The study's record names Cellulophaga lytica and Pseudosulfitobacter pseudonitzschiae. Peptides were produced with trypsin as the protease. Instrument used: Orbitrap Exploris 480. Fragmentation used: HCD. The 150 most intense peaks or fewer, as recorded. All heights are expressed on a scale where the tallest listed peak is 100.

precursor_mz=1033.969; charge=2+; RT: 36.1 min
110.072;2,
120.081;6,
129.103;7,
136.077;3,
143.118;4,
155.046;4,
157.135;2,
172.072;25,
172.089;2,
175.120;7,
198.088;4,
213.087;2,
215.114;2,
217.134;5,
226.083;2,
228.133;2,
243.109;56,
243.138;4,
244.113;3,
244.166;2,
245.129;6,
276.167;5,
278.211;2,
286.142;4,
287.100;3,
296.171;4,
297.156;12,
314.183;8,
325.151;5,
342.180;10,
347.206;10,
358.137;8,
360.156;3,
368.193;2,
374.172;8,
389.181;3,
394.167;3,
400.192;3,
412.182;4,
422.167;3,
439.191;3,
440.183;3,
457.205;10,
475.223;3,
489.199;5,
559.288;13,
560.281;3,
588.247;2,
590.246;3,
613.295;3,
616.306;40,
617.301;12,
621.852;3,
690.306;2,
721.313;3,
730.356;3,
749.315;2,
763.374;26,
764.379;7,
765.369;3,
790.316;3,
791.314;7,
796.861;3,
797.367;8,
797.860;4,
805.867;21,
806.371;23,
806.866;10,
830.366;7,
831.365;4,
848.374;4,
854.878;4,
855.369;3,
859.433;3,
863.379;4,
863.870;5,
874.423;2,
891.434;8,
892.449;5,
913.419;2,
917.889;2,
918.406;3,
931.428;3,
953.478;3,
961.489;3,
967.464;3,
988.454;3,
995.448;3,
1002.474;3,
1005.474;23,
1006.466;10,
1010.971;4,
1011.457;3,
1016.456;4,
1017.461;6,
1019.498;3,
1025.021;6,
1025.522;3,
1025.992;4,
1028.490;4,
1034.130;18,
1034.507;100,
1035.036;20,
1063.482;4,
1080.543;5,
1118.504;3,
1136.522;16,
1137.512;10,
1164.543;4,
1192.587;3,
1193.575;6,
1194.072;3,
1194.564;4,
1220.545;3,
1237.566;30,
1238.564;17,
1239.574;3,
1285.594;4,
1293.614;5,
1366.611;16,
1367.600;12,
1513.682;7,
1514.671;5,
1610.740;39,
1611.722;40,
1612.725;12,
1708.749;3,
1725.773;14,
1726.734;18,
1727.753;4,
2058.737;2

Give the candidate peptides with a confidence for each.
#1 GNAVDPFETMNQFGPDATR (99%)

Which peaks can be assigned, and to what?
{"120.081": "F immonium", "155.046": "b2-NH3", "172.072": "b2", "175.120": "y1", "213.087": "int(DP)", "215.114": "a3", "217.134": "int(PF-CO)", "226.083": "b3-NH3", "243.109": "b3", "244.113": "b3 isotope", "245.129": "int(PF)", "276.167": "y2", "286.142": "int(AVD)", "314.183": "a4", "325.151": "b4-NH3", "342.180": "b4", "347.206": "y3", "360.156": "int(DPF)", "374.172": "int(PFE)", "439.191": "b5-H2O", "440.183": "b5-NH3", "457.205": "b5", "475.223": "int(PFET)", "489.199": "int(DPFE)", "559.288": "y5", "616.306": "y6", "763.374": "y7", "764.379": "y7 isotope", "796.861": "y14-H2O 2+", "797.367": "y14-NH3 2+", "805.867": "y14 2+", "806.371": "y14 2+ isotope", "806.866": "y14 2+ 2nd isotope", "830.366": "b8", "831.365": "b8 isotope", "854.878": "y15-NH3 2+", "863.379": "y15 2+", "874.423": "y8-NH3", "891.434": "y8", "913.419": "b9-H2O", "931.428": "b9", "988.454": "y9-NH3", "1005.474": "y9", "1118.504": "y10-H2O", "1136.522": "y10", "1220.545": "y11-NH3", "1237.566": "y11", "1238.564": "y11 isotope", "1239.574": "y11 2nd isotope", "1366.611": "y12", "1513.682": "y13", "1610.740": "y14", "1708.749": "y15-NH3", "1725.773": "y15"}

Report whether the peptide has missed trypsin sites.
No missed cleavages.

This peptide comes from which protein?
Isoleucine--tRNA ligase (ileS, F0REU4, Cellulophaga lytica), residues 687 to 705.

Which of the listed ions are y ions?
y1, y2, y3, y5, y6, y7, y8, y9, y10, y11, y12, y13, y14 and y15.